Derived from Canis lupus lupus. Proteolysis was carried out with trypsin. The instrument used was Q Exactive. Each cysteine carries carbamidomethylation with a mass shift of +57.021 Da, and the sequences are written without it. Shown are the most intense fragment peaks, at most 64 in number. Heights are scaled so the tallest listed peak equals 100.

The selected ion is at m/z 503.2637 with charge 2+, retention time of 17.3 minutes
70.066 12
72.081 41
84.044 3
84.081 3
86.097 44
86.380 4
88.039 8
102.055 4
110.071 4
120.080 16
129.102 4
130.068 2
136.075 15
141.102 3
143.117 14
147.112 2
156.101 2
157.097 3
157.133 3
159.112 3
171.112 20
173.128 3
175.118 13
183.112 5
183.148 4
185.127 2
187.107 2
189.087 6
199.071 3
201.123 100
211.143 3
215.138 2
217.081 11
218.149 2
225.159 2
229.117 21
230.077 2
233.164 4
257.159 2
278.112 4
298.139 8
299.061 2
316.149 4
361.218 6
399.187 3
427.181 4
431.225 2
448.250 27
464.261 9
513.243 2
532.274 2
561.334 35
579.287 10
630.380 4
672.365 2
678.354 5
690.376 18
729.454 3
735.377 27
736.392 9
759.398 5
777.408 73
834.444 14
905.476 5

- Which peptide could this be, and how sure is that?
  #1 DLSELSSVR | confident, 99%

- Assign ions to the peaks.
  immonium V 72.081, immonium E-H2O 84.044, immonium L/I 86.097, a1+ 88.039, immonium E 102.055, internal SV-CO 159.112, y1+ 175.118, internal SV 187.107, internal SE-CO 189.087, internal SE-H2O 199.071, a2+ 201.123, internal SE 217.081, b2+ 229.117, y2-NH3+ 257.159, b3-H2O+ 298.139, b3+ 316.149, y3+ 361.218, b4-H2O+ 427.181, y4-NH3+ 431.225, y4+ 448.250, y5+ 561.334, y6-H2O+ 672.365, y6+ 690.376, y7-H2O+ 759.398, y7+ 777.408

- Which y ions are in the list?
  y1, y3, y4, y5, y6 and y7.

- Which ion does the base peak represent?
  The identity of the m/z 201.123 peak is a2+: the first 2 residues (DL), charge 1+, minus CO.